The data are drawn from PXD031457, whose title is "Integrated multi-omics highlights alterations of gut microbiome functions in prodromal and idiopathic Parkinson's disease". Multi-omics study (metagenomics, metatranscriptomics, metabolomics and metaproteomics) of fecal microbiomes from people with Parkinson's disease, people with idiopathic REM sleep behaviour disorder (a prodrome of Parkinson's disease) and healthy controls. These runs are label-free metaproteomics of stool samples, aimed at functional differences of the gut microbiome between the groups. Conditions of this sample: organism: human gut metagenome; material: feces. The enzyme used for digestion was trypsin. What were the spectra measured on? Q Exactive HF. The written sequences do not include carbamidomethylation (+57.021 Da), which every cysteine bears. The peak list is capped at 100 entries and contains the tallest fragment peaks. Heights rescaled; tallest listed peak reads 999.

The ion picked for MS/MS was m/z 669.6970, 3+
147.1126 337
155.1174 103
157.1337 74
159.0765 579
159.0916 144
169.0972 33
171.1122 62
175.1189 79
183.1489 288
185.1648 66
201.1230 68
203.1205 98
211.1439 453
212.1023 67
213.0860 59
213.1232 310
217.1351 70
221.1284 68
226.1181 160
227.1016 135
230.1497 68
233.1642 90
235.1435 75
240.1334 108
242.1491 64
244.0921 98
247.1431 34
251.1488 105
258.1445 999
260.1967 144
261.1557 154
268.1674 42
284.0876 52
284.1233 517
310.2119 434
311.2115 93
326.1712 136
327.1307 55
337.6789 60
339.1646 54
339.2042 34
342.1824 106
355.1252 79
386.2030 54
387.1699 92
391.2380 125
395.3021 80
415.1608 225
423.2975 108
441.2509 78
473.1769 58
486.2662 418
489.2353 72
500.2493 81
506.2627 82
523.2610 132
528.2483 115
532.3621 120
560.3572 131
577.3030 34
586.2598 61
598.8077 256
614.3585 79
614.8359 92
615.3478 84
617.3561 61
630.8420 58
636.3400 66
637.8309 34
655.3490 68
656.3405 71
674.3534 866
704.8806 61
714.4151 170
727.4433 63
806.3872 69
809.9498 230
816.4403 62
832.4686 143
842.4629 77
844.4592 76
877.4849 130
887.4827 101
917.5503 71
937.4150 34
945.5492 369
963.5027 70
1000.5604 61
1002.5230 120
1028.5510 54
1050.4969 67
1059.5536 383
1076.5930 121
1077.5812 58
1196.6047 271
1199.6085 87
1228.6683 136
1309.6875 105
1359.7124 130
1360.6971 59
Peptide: TGVMPLVLHGGTGIPADMIK
Assignment confidence: firm, 99%
Next best: none found
Modified residues: none
Explained intensity: 49%
Bonds covered: 15 of 19
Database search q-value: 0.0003
Observed mass: 2006.069 Da
Order not shown by the fragments: T1-G2, P5-L6, G11-T12, G13-I14
Peak labels: 147.11 [y1 +K], 260.20 [y2 +I], 391.24 [y3 +M], 506.26 [y4 +D], 577.30 [y5 +A], 674.35 [y6 +P], 337.68 [y6++], 844.46 [y8 +GI], 1002.52 [y10 +GT], 1059.55 [y11 +G], 1196.60 [y12 +H], 598.81 [y12++], 1309.69 [y13 +L], 655.35 [y13++], 704.88 [y14++ +V], 809.95 [y16++ +PL], 159.08 [b2 +TG], 258.14 [b3 +V], 489.24 [y4-NH3], 656.34 [y6-H2O], 240.13 [b3-H2O], 230.15 [a3], 268.17 [internal-GIP], 284.12 [internal-PAD], 310.21 [internal-PLV], 339.20 [internal-GIPA], 342.18 [internal-MPL], 415.16 [internal-PADM], 423.30 [internal-PLVL], 441.25 [internal-VMPL], 528.25 [internal-PADMI], 560.36 [internal-PLVLH]